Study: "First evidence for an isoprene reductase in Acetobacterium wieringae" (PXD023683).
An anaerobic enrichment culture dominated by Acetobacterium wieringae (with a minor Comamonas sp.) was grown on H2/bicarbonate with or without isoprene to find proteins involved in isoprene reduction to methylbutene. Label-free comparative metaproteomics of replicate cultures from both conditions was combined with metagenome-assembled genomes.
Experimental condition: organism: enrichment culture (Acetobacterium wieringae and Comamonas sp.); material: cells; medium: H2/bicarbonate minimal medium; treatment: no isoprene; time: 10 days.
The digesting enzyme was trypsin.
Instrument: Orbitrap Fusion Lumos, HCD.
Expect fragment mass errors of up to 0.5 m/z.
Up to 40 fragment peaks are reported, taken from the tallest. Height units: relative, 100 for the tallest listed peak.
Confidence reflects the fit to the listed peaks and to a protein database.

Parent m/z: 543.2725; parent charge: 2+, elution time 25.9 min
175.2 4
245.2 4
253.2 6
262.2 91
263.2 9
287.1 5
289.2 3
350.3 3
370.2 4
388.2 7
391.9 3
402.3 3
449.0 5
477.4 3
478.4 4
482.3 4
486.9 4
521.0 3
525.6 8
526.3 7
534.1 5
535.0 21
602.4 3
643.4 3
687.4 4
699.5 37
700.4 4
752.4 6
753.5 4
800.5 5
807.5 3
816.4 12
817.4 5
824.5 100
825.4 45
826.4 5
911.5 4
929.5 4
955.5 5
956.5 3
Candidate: IREFYDSR (prob. 0.99)
PTMs: none
Monoisotopic mass: 1084.5302 Da
Intensity explained: 63%
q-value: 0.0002
Precursor neutral mass: 1084.530 Da
Stretches of unproven order: F4-D6
Peaks accounted for: 175.2: y1+, 262.2: y2+, 687.4: y5+, 816.4: y6+, 486.9: y7++, 824.5: b6+, 911.5: b7+, 245.2: y2-NH3+, 955.5: y7-NH3+, 253.2: b2-NH3+, 807.5: b6-NH3+, 817.4: y6+ iso1, 825.4: b6+ iso1, 956.5: y7-NH3+ iso1